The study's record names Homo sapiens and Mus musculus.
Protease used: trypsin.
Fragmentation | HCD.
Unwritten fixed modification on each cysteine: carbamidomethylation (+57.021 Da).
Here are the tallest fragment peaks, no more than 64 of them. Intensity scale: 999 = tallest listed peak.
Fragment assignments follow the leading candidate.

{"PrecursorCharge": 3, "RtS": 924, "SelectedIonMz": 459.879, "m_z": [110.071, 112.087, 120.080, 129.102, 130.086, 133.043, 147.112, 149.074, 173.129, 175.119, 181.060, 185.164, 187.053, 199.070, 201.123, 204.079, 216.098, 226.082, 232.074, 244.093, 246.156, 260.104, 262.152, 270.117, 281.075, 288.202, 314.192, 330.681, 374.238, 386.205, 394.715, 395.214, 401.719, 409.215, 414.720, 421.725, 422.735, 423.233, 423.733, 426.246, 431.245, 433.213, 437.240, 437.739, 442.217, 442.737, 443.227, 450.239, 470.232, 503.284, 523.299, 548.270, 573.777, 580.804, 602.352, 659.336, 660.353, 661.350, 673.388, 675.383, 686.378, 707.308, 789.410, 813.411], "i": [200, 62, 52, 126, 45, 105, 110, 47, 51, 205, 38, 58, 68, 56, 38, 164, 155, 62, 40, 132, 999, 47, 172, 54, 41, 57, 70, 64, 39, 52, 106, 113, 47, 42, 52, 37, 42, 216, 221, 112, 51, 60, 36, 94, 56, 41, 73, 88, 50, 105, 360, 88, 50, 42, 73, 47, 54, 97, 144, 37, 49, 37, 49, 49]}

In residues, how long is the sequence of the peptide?
A total of 12 residues.

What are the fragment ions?
y1 +R at 175.119, y4 +PPG at 426.246, y5 +P at 523.299, y5^2 at 262.152, y6 +H at 660.353, y6^2 at 330.681, y7 +E at 789.410, y10^2 +EDI at 573.777, b2 +CA at 232.074, y4-NH3 at 409.215, y8-H2O^2 at 442.737, y8-NH3^2 at 443.227, a1 at 133.043, a2 at 204.079, imm(H) at 110.071, imm(R-NH3) at 112.087

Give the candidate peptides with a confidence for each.
CAEDIEHPPPGR
Assignment confidence: 0.99

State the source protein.
Transgelin-3 (TAGLN3, Q9UI15, Homo sapiens), residues 38 to 49 (other genes whose proteins hold it: 2).